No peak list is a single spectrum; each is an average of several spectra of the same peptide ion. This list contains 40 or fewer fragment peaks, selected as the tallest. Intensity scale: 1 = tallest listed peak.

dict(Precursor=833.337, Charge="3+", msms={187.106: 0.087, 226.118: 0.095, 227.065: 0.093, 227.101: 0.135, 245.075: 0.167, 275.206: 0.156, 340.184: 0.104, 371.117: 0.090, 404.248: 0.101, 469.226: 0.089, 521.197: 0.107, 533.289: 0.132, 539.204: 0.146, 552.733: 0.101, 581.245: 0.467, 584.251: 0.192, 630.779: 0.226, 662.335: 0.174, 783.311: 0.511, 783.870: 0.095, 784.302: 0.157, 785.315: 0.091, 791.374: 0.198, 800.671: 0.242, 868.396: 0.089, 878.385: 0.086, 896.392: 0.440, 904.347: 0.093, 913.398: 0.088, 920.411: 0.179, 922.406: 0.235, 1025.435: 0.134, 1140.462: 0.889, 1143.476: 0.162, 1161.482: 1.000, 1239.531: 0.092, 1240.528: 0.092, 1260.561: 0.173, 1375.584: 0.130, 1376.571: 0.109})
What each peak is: {"y2 +KK": 275.206, "y3 +E": 404.248, "y4 +E": 533.289, "y5 +E": 662.335, "y6 +E": 791.374, "y7 +E": 920.411, "b7": 783.311, "b8 +I": 896.392, "b9 +E": 1025.435, "b10 +D": 1140.462, "b11 +V": 1239.531, "y9-98^2": 552.733, "y10-98": 1161.482, "y10-98^2": 581.245, "y11-98": 1260.561, "y11-98^2": 630.779, "y12-98": 1375.584, "y16-98^2": 922.406, "b5-18": 539.204, "b8-18": 878.385, "a8": 868.396, "p-98^3": 800.671, "int. ED-18": 227.065, "int. PE": 227.101, "int. ED": 245.075, "int. PEI": 340.184, "int. PEIE": 469.226, "int. PEIED": 584.251, "b7+i": 784.302, "b7+2i": 785.315, "b11+i": 1240.528, "y12-98+i": 1376.571}
ID: E[Glu->pyro-Glu]SDDKPEIEDVGS[Phospho]DEEEEEKK
How sure: 0.99
Calculated mass: 2496.9905 Da
Matched intensity: 90%
Protein: Heat shock protein HSP 90-alpha (Hsp90aa1, P07901)
Organism: Mus musculus
Order taken from the database: E1-E7, G12-D14

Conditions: This sample is of Mus musculus origin. Acquired with HCD fragmentation.